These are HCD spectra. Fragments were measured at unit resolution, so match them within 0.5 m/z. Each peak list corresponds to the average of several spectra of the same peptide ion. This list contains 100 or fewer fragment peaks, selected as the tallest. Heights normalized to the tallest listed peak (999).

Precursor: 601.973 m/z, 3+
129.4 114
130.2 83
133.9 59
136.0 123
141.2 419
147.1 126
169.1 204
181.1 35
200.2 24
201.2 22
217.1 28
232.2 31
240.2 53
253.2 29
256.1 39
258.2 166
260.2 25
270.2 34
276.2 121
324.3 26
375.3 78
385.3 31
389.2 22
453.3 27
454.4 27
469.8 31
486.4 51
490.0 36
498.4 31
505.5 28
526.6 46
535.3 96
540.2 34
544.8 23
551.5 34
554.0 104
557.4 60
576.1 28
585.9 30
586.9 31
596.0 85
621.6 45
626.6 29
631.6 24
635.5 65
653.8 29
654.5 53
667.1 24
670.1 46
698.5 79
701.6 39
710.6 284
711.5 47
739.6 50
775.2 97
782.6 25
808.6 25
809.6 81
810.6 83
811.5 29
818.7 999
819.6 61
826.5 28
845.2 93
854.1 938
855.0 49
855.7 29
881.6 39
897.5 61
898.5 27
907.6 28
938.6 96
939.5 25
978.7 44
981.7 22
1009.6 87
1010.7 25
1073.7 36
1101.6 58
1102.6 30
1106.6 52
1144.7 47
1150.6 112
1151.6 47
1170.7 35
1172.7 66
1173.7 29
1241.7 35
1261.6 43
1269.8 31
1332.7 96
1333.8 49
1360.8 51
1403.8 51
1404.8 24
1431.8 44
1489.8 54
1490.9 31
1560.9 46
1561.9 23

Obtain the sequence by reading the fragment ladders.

Charge 3+ and m/z 601.973 put the neutral mass of the precursor at 1802.897 Da.

y ions read from the C-terminal end; the starting point is water plus a proton (19.018):
y1 147.1: +128.1 = K/Q
y2 276.2: +129.1 = E
y3 375.3: +99.1 = V
y? 535.3: +160.0 = a gap that may be C + G (this step gives no order)
y? 698.5: +163.2 = Y
y? 826.5: +128.0 = K/Q
y? 897.5: +71.0 = A
y? 1150.6: +253.1 = a gap that may be P + R (this step gives no order)
Subtract the last y ion from the whole peptide (MH+): 653.3 = a gap (residues unknown)

Series: b; read from: N-terminus; start: a proton (1.007):
b2 169.1: +168.1 = a gap that may be A + P (this step gives no order)
b3 256.1: +87.0 = S
b4 385.3: +129.2 = E
b5 498.4: +113.1 = L/I
b6 654.5: +156.1 = R
b? 907.6: +253.1 = a gap that may be P + R (this step gives no order)
b? 978.7: +71.1 = A
b? 1106.6: +127.9 = K/Q
b? 1269.8: +163.2 = Y

Together the steps give [gap 168.1]SELR[gap 253.1]A(K/Q)Y[gap 160.0]VE(K/Q), with each open stretch written as its mass. Read L as L or I.

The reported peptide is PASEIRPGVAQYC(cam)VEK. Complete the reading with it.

The gap of 168.1 is PA, calculated 168.090.
The gap of 253.1 is PGV, calculated 253.143.
The gap of 160.0 is C(cam), calculated 160.031.
Peptide mass: 1802.899 Da (calculated).

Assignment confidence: 99%
Fragment assignments: y1 147.1, y2 276.2, y3 375.3, y4 535.3, y5 698.5, y6 826.5, y7 897.5, y10 1150.6, y12^2+ 710.6, y13^2+ 775.2, y14^2+ 818.7, y15^2+ 854.1, b2 169.1, b3 256.1, b4 385.3, b5 498.4, b6 654.5, b9 907.6, b9^2+ 454.4, b10 978.7, b11 1106.6, b11^2+ 554.0, b12 1269.8, b12^2+ 635.5, y1-NH3 130.2, y2-H2O 258.2, y14-H2O^2+ 809.6, y15-H2O^2+ 845.2, a2 141.2, prec-H2O^3+ 596.0, Y immonium 136.0, y7 M+1 898.5, y10 M+1 1151.6